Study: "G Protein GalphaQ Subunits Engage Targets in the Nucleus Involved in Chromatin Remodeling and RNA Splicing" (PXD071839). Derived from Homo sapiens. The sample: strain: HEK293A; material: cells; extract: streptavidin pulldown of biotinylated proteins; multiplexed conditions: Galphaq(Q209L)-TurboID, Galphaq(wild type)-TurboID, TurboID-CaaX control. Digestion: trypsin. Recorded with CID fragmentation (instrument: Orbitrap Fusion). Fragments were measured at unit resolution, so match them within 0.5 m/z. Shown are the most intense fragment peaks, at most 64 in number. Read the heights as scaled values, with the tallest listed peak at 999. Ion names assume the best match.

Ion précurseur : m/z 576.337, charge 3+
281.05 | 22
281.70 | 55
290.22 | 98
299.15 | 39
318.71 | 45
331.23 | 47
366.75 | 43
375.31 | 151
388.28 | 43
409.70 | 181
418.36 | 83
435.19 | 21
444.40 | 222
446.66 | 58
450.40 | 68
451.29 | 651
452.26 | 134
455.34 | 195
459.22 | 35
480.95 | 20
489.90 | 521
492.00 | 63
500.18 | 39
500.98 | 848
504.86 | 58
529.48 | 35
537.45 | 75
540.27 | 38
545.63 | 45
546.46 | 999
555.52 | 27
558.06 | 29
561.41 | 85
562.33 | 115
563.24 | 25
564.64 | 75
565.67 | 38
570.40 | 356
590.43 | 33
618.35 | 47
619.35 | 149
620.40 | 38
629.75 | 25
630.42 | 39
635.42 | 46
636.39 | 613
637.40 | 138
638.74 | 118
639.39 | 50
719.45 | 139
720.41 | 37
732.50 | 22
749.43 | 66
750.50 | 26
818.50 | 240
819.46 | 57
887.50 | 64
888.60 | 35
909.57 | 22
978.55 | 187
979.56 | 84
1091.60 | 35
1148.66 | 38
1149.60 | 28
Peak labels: 451.29 y1 | 290.22 y2²⁺ | 636.39 y3 | 318.71 y3²⁺ | 749.43 y4 | 375.31 y4²⁺ | 909.57 y5 | 455.34 y5²⁺ | 504.86 y6²⁺ | 590.43 b3 | 719.45 b4 | 818.50 b5 | 409.70 b5²⁺ | 978.55 b6 | 489.90 b6²⁺ | 1091.60 b7 | 546.46 b7²⁺ | 1148.66 b8 | 638.74 b9²⁺ | 561.41 y2-H2O | 618.35 y3-H2O | 619.35 y3-NH3 | 732.50 y4-NH3 | 562.33 y2-NH3 or a3 | 570.40 prec-H2O³⁺ | 452.26 y1 M+1 | 620.40 y3-NH3 M+1 | 637.40 y3 M+1 | 720.41 b4 M+1 | 750.50 y4 M+1 | 819.46 b5 M+1 | 979.56 b6 M+1 | 1149.60 b8 M+1
Best hit: (+304.21)-TLAEVC(+57.02)LGQK(+304.21) (confidence 99%)
Explained intensity: 71%
Backbone bonds with an ion: 7 of 9
Neutral mass: 1725.989 Da